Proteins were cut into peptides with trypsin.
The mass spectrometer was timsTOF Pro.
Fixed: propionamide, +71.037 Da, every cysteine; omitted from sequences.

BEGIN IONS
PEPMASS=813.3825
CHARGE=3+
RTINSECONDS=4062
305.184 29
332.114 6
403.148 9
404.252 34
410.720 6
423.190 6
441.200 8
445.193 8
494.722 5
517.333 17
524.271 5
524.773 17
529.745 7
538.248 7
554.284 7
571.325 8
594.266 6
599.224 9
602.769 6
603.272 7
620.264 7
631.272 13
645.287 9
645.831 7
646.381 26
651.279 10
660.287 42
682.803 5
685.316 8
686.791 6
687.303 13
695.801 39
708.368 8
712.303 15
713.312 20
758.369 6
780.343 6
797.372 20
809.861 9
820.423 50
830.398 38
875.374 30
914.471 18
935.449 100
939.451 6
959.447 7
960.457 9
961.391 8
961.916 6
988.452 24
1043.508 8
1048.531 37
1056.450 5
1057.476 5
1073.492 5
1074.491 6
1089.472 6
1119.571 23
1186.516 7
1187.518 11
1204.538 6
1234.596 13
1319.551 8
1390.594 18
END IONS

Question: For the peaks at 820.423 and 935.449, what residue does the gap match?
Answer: For a gap of 115.026, the match is aspartate (D), with residue mass 115.027.

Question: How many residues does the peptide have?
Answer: 21 residues long.

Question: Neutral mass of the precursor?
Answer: 2437.126 Da, the result of (m/z minus 1.00728) times 3.

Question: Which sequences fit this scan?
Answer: TEGCHIYLSEDALDCEIVSAK
Posterior probability: 0.99
Other candidates: none

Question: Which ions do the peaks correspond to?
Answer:
m/z 305.184: y3+
m/z 403.148: int(SEDA)
m/z 404.252: y4+
m/z 410.720: y7++
m/z 445.193: int(LSED)
m/z 494.722: b8++
m/z 517.333: y5+
m/z 524.773: y9++
m/z 538.248: b9++
m/z 599.224: b5+
m/z 602.769: b10++
m/z 603.272: b10++ 13C
m/z 646.381: y6+
m/z 651.279: b11-H2O++
m/z 660.287: b11++
m/z 686.791: b12-H2O++
m/z 695.801: b12++
m/z 712.303: b6+
m/z 809.861: b14++
m/z 820.423: y7+
m/z 875.374: b7+
m/z 935.449: y8+
m/z 960.457: a8+
m/z 961.391: b16++
m/z 988.452: b8+
m/z 1048.531: y9+
m/z 1057.476: b9-H2O+
m/z 1119.571: y10+
m/z 1186.516: b10-H2O+
m/z 1204.538: b10+
m/z 1234.596: y11+
m/z 1319.551: b11+
m/z 1390.594: b12+

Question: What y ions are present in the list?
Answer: y3, y4, y5, y6, y7, y8, y9, y10 and y11.

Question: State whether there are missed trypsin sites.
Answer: None present.